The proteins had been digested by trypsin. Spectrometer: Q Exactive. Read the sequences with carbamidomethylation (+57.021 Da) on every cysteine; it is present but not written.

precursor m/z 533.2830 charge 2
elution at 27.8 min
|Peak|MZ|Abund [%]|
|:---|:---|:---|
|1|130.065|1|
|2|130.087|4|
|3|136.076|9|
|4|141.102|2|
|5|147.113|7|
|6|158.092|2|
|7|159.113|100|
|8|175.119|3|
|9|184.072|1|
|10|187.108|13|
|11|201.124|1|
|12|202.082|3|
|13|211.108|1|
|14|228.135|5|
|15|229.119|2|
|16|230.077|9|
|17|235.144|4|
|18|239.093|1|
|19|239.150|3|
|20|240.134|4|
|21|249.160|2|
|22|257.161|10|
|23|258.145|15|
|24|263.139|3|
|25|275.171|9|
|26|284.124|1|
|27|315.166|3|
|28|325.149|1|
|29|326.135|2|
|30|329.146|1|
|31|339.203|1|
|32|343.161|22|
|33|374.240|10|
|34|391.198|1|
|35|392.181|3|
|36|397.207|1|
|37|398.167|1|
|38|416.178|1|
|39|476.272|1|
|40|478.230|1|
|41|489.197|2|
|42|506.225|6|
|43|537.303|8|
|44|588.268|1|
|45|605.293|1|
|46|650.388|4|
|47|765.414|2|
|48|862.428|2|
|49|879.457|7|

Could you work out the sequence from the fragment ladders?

The precursor appears at m/z 533.2830 with charge 2+; its neutral mass is 1064.551 Da.

y series read C-terminus first; origin at water plus a proton (19.018):
y1 147.113: +128.095 = K
y2 275.171: +128.058 = Q
y3 374.240: +99.069 = V
y4 537.303: +163.063 = Y
y5 650.388: +113.085 = L/I
y6 765.414: +115.026 = D
y7 879.457: +114.043 = N
Remaining mass between the last y ion and MH+: 186.10 = possibly S + V (order not shown)

b ladder, starting at 1.007 for a proton, read from the N-terminus:
b2 187.108: +186.101 = possibly S + V (order not shown)
b4 416.178: +229.070 = possibly D + N (order not shown)

Sequence with mass gaps: <gap 186.101>NDLYVQK. Mass does not tell L from I, so L stands for either.

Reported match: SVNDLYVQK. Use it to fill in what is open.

186.101 = SV (calculated 186.100)
The peptide's calculated mass is 1064.550 Da.

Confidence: confident, 99%
Explained peaks: [(130.087, "y1-NH3"), (136.076, "imm. Y"), (147.113, "y1"), (159.113, "a2"), (187.108, "b2"), (201.124, "int. DL-CO"), (202.082, "int. ND-CO"), (228.135, "int. VQ"), (229.119, "int. DL"), (230.077, "int. ND"), (235.144, "int. YV-CO"), (257.161, "y2-H2O"), (258.145, "y2-NH3"), (263.139, "int. YV"), (275.171, "y2"), (284.124, "b3-NH3"), (329.146, "int. VND"), (343.161, "int. NDL"), (374.240, "y3"), (391.198, "int. YVQ"), (392.181, "int. DLY"), (398.167, "b4-H2O"), (416.178, "b4"), (506.225, "int. NDLY"), (537.303, "y4"), (650.388, "y5"), (765.414, "y6"), (862.428, "y7-NH3"), (879.457, "y7")]